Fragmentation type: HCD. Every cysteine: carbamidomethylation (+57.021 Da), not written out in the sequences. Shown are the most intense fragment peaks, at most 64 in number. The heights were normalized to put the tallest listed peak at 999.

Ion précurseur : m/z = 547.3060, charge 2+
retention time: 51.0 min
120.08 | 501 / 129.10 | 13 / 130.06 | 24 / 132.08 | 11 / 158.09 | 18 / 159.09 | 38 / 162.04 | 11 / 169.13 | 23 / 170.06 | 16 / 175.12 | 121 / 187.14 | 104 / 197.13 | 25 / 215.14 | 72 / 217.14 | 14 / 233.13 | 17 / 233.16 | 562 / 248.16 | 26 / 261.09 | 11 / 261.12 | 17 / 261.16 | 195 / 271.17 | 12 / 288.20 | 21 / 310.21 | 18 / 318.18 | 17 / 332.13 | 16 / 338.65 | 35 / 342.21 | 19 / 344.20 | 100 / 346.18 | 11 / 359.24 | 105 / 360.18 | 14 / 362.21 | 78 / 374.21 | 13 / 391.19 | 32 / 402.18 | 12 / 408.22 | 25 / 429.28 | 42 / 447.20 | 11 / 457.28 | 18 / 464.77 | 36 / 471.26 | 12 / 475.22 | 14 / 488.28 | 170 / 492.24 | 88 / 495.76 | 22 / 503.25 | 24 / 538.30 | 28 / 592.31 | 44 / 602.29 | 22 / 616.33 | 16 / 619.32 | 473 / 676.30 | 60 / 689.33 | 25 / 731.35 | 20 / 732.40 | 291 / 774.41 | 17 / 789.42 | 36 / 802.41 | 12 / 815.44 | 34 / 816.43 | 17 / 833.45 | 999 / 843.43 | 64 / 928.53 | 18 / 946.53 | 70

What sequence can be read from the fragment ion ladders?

Precursor m/z 547.3060, charge 2+, neutral mass 1092.597 Da.

y series from the C-terminal end, starting value H2O + H+ (19.018):
y1 175.12: +156.10 = R
y2 288.20: +113.08 = L/I
y3 359.24: +71.04 = A
y4 488.28: +129.04 = E
y5 619.32: +131.04 = M
y6 732.40: +113.08 = L/I
y7 833.45: +101.05 = T
y8 946.53: +113.08 = L/I
The last y ion falls 147.07 short of MH+, which corresponds to F

Take a proton (1.007) as the start and read the b series from the N-terminus:
b2 261.16: +260.15 = a mass that would fit F + L/I
b3 362.21: +101.05 = T

So the match is FLTLMEALR, and its mass works out to 1092.600 Da. These steps cannot tell L from I.

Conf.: high
Fragment matches: 120.08 = immonium F | 158.09 = y1-NH3 | 175.12 = y1 | 187.14 = int LT-CO | 197.13 = int LT-H2O | 215.14 = int LT | 233.16 = a2 | 261.09 = int ME | 261.16 = b2 | 271.17 = y2-NH3 | 288.20 = y2 | 332.13 = int MEA | 342.21 = y3-NH3 | 344.20 = b3-H2O | 346.18 = int TLM | 359.24 = y3 | 362.21 = b3 | 408.22 = y7-H2O²⁺ | 457.28 = b4-H2O | 464.77 = y8-H2O²⁺ | 471.26 = y4-NH3 | 488.28 = y4 | 538.30 = parent-H2O²⁺ | 602.29 = y5-NH3 | 619.32 = y5 | 732.40 = y6 | 815.44 = y7-H2O | 816.43 = y7-NH3 | 833.45 = y7 | 928.53 = y8-H2O | 946.53 = y8